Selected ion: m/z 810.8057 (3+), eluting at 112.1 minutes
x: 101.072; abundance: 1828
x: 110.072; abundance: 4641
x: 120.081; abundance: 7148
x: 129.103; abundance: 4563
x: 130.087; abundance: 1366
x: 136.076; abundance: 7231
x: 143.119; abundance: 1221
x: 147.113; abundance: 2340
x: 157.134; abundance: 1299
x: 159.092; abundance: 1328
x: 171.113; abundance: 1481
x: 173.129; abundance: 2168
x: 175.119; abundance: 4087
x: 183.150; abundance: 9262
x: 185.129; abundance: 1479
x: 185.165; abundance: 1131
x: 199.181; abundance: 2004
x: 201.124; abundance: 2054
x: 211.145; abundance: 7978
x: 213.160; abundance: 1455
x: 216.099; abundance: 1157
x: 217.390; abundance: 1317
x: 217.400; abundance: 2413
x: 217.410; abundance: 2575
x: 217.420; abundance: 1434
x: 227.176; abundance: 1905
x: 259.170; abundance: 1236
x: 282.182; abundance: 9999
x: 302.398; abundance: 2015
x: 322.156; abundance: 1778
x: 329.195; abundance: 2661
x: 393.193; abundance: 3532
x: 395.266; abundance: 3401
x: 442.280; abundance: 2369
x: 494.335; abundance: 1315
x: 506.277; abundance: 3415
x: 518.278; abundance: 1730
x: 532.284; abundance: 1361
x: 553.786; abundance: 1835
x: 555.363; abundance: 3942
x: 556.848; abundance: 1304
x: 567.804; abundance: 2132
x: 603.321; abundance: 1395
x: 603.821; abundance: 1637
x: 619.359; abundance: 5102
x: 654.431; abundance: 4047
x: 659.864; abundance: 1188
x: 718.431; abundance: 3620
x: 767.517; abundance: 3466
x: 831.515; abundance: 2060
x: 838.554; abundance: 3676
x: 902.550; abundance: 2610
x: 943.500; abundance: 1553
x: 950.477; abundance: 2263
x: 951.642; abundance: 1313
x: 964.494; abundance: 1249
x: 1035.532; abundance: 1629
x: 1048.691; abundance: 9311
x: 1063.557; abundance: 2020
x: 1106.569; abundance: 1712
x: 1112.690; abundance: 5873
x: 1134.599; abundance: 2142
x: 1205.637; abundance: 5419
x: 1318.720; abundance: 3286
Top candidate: VYPHPQDLLAALPLALVLLAM[Oxidation]R (confident, 99%)
PTMs: oxidation on M21; Formula: C114H188N28O28S; Matched intensity: 62%; Bond coverage: 13 of 21; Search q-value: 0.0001; Protein match: Ceramide synthase 4 (CERS4, Q9HA82); Location: 32-53; Order not fixed by the main ion series: V1-L8, P13-L14
Peak identities: imm(Q) 101.072 | imm(H) 110.072 | imm(Y) 136.076 | y1 175.119 | internal ALP 282.182 | y2 322.156 | y3-CH4SO 329.195 | y3 393.193 | internal ALPL 395.266 | y4-CH4SO 442.280 | internal PLALV 494.335 | y4 506.277 | b9²⁺ 532.284 | y5-CH4SO 555.363 | y10²⁺ 556.848 | b10²⁺ 567.804 | b11²⁺ 603.321 | b11²⁺ M+1 603.821 | y5 619.359 | y6-CH4SO 654.431 | b12²⁺ 659.864 | y6 718.431 | y7-CH4SO 767.517 | y7 831.515 | y8-CH4SO 838.554 | y8 902.550 | b8 950.477 | y9-CH4SO 951.642 | y10-CH4SO 1048.691 | b9 1063.557 | y10 1112.690 | b10 1134.599 | b11 1205.637 | b12 1318.720

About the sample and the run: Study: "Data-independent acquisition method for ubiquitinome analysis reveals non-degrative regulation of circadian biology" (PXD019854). Sampled organism(s): Homo sapiens. Experimental condition: strain: U2OS; material: cells; treatment: MG132 (proteasome inhibitor); dose: 10 µM; time: 4 h; medium: DMEM with 10% fetal bovine serum; extract: diGly (K-ε-GG) antibody enrichment; fraction: pool P1. Proteolysis: trypsin. Which instrument and fragmentation? Q Exactive and HCD.